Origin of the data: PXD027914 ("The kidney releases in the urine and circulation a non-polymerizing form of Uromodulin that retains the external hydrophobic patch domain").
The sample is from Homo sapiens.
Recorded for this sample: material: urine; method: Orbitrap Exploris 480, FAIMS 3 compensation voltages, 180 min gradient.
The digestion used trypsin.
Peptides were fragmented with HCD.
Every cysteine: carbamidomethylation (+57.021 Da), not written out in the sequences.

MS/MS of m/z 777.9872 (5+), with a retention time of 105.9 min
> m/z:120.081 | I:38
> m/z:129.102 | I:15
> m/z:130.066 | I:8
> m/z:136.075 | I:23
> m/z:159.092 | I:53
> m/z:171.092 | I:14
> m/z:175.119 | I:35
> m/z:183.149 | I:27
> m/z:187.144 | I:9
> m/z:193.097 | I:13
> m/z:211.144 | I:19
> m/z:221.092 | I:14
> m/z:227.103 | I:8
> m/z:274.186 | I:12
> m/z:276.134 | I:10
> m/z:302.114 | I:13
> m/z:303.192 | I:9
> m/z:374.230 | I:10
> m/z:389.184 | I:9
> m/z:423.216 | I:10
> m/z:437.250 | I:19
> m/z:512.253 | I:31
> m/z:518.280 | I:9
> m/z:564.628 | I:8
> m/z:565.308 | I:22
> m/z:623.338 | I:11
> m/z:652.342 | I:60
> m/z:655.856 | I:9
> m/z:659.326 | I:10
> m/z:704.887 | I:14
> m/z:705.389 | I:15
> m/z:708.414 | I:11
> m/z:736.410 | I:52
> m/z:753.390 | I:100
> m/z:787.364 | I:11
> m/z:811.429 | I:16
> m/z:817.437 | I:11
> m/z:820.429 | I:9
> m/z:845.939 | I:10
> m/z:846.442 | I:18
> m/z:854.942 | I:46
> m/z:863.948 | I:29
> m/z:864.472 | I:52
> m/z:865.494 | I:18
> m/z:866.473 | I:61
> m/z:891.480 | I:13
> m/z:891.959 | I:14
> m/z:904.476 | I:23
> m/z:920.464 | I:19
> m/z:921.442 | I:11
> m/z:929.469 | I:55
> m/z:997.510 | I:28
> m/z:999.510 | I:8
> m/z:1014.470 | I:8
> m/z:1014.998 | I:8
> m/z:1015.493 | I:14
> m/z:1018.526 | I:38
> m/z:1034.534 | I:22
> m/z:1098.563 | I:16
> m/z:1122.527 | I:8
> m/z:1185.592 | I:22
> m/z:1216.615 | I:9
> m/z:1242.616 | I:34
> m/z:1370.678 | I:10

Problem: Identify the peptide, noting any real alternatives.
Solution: {"REHSLIKPYQGVGSSSMPLWDFQGSTMLTSQYVR": "99%"}

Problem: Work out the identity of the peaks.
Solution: 120.081: immonium F; 136.075: immonium Y; 159.092: immonium W; 175.119: y1; 183.149: internal PL-CO; 211.144: internal PL; 274.186: y2; 276.134: internal FQ; 302.114: internal WD; 389.184: internal PYQ; 423.216: b3; 437.250: y3; 512.253: internal PLWD; 518.280: b14^3; 565.308: y4; 652.342: y5; 704.887: b12^2; 705.389: b12^2 isotope; 708.414: a6; 736.410: b6; 753.390: y6; 811.429: b15-H2O^2; 820.429: b15^2; 854.942: b16-H2O^2; 863.948: b16^2; 866.473: y7; 920.464: b17-H2O^2; 929.469: b17^2; 997.510: y8; 1014.998: y17^2; 1015.493: y17^2 isotope; 1034.534: b19^2; 1098.563: y9; 1185.592: y10; 1242.616: y11; 1370.678: y12

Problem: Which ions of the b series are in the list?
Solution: b3, b6, b12, b14, b15, b16, b17 and b19.

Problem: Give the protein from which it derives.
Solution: Vesicular integral-membrane protein VIP36 (LMAN2, Q12907), residues 56 to 89.

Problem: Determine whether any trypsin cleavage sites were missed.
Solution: After R1; 1 in total.

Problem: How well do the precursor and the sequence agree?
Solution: That is an error of +0.5 ppm, since the calculated m/z is 777.9868.